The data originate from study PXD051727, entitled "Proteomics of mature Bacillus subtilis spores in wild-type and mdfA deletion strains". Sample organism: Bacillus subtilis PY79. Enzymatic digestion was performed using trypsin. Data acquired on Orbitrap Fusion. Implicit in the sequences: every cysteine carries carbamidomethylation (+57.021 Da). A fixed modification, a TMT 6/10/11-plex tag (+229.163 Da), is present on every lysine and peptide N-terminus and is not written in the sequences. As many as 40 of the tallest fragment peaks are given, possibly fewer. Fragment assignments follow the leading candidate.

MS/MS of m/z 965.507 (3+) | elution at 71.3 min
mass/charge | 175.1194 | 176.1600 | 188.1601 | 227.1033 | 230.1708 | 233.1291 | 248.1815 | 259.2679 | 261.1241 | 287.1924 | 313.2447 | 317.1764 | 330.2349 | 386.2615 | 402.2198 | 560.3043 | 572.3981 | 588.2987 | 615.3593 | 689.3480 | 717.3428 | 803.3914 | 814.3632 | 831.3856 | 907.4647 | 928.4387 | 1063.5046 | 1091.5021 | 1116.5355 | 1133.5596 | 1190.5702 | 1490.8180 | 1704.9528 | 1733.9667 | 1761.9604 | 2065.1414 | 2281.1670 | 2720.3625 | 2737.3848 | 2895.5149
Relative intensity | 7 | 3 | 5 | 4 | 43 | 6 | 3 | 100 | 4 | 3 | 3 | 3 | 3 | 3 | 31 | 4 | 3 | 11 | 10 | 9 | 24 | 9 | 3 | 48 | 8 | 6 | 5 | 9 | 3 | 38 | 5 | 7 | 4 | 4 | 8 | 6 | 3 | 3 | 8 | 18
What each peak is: 175.1194 y1 +R, 615.3593 y5, 907.4647 y7 +YE, 1133.5596 y9 +PE, 1490.8180 y10 +K, 1704.9528 y12 +TL, 287.1924 b1 +G, 402.2198 b2 +D, 588.2987 b3 +W, 717.3428 b4 +E, 831.3856 b5 +N, 928.4387 b6 +P, 1091.5021 b7 +Y, 1190.5702 b8 +V, 1761.9604 b11 +TLK, 1116.5355 y9-NH3, 814.3632 b5-NH3, 560.3043 a3, 689.3480 a4, 803.3914 a5, 1063.5046 a7, 1733.9667 a11, 227.1033 internal PE, 233.1291 internal PY-CO, 261.1241 internal PY, 572.3981 internal TLK, 230.1708 cleaved tag
Peptide candidates:
* GDWENPYVTLKPEYEAQQIR, probability 99%
Modified residues: only the fixed ones; Molecular formula: C126[13C]8H202N30[15N]2O39; Calculated mass: 2893.5016 Da; Explained intensity: 66%; Bond coverage: 13 of 19; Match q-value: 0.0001; From protein: Isoleucine--tRNA ligase (ileS, Q45477); Taxon: Bacillus subtilis; Order not fixed by the main ion series: T9-L10, P12-E13, Y14-E15, A16-I19